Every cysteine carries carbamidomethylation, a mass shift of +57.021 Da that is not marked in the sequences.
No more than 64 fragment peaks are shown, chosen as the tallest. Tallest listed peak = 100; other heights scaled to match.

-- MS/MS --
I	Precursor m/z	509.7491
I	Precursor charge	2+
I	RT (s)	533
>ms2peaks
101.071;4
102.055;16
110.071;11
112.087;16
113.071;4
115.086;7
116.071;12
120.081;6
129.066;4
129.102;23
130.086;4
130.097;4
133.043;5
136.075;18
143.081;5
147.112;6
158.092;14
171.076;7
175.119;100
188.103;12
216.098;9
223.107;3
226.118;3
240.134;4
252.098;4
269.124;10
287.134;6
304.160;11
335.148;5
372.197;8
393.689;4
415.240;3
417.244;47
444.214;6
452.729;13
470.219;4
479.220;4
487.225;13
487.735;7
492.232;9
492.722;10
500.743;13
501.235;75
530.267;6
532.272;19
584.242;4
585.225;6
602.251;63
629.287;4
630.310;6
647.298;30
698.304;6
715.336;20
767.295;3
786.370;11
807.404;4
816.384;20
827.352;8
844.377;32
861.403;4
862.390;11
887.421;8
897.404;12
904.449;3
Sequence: NTRDDLER
Estimated probability: 99%
Other contenders: nothing close
Modifications: none; Elemental formula: C39H67N15O17; Bond coverage: 7 of 7; Precursor neutral mass: 1017.484 Da; Termini: one end was not made by the enzyme; Order taken from the database: none
Identified fragments: y1+ = 175.119, y2+ = 304.160, y3+ = 417.244, y4+ = 532.272, y5+ = 647.298, y7+ = 904.449, y7++ = 452.729, b2+ = 216.098, b3+ = 372.197, b4+ = 487.225, b5+ = 602.251, b6+ = 715.336, b7+ = 844.377, y1-NH3+ = 158.092, y2-NH3+ = 287.134, y5-H2O+ = 629.287, y6-NH3+ = 786.370, y6-NH3++ = 393.689, y7-NH3+ = 887.421, y7-NH3++ = 444.214, b5-H2O+ = 584.242, b5-NH3+ = 585.225, b6-NH3+ = 698.304, b7-NH3+ = 827.352, a2+ = 188.103, a7+ = 816.384, precursor-H2O++ = 500.743, precursor-NH3++ = 501.235, immonium E = 102.055, immonium R-NH3 = 112.087

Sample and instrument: Species of origin: Actinia fragacea. Conditions of this sample: extract: SDT buffer protein extract, trypsin digest. The peptides come from proteins digested with trypsin. Acquisition instrument: Q Exactive HF.